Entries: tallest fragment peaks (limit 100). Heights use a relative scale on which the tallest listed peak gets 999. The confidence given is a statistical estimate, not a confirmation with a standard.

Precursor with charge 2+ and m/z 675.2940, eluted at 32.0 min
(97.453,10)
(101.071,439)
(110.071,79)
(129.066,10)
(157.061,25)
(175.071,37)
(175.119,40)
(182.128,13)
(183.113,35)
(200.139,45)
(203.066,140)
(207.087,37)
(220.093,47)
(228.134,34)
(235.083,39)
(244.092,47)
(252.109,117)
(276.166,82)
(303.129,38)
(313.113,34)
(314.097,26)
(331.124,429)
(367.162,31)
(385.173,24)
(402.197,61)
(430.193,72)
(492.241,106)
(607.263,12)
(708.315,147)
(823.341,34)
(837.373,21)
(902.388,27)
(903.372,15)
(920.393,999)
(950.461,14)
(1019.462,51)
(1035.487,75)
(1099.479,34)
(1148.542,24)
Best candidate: SDQVPDTDSETR - 0.99
Calculated mass: 1348.5743 Da
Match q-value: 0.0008
Measured neutral mass: 1348.573 Da
Cleavage: one end was not made by the enzyme
Order not fixed by the main ion series: S1-D2, S9-E10
Fragment ions:
175.119: y1
276.166: y2
492.241: y4
607.263: y5
708.315: y6
823.341: y7
920.393: y8
1019.462: y9
203.066: b2
331.124: b3
430.193: b4
902.388: y8-H2O
903.372: y8-NH3
313.113: b3-H2O
314.097: b3-NH3
175.071: a2
303.129: a3
402.197: a4
200.139: int(QV-CO)
228.134: int(QV)
244.092: int(DQ)
101.071: immonium Q

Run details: For digestion, trypsin was used. Acquired on Q Exactive Plus.